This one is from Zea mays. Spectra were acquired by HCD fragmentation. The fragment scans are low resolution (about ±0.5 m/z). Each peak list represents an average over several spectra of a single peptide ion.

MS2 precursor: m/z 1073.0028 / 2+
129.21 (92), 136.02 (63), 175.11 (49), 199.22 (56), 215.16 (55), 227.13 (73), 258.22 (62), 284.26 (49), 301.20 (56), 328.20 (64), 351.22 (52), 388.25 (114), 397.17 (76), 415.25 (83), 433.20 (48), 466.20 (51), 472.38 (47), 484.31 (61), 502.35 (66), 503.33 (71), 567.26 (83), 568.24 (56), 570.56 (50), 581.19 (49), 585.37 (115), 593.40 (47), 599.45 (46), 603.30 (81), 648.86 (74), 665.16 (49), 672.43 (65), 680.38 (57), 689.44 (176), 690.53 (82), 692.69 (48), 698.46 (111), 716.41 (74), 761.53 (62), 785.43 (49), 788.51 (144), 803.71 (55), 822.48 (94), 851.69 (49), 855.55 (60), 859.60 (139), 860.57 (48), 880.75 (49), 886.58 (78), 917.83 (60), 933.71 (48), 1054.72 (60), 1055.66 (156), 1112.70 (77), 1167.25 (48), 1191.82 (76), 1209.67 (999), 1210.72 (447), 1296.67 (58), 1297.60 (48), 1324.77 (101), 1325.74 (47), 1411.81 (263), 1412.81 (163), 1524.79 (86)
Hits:
  EDTSSTISDPGPVAVWDSGPK [99%]
Mods: none; Formula: C92H141N23O36; Theoretical neutral mass: 2143.9910 Da; Explained intensity: 65%
Marked peaks:
129.21 92 y(1)-H2O
136.02 63 unassigned
175.11 49 unassigned
199.22 56 unassigned
215.16 55 unassigned
227.13 73 b(2)-H2O
258.22 62 unassigned
284.26 49 y(3)-NH3
301.20 56 y(3)
328.20 64 b(3)-H2O
351.22 52 unassigned
388.25 114 y(4)
397.17 76 unassigned
415.25 83 b(4)-H2O
433.20 48 b(4)
466.20 51 unassigned
472.38 47 unassigned
484.31 61 unassigned
502.35 66 b(5)-H2O
503.33 71 y(5)
567.26 83 unassigned
568.24 56 unassigned
570.56 50 unassigned
581.19 49 unassigned
585.37 115 unassigned
593.40 47 a(6)
599.45 46 unassigned
603.30 81 b(6)-H2O
648.86 74 unassigned
665.16 49 unassigned
672.43 65 y(6)-NH3
680.38 57 unassigned
689.44 176 y(6)
690.53 82 y(6) 13C
692.69 48 unassigned
698.46 111 unassigned
716.41 74 b(7)-H2O
761.53 62 unassigned
785.43 49 unassigned
788.51 144 y(7)
803.71 55 unassigned
822.48 94 unassigned
851.69 49 unassigned
855.55 60 unassigned
859.60 139 y(8)
860.57 48 y(8) 13C
880.75 49 unassigned
886.58 78 unassigned
917.83 60 unassigned
933.71 48 unassigned
1054.72 60 unassigned
1055.66 156 y(10)
1112.70 77 y(11)
1167.25 48 unassigned
1191.82 76 y(12)-H2O
1209.67 999 y(12)
1210.72 447 y(12) 13C
1296.67 58 unassigned
1297.60 48 unassigned
1324.77 101 y(13)
1325.74 47 y(13) 13C
1411.81 263 y(14)
1412.81 163 y(14) 13C
1524.79 86 y(15)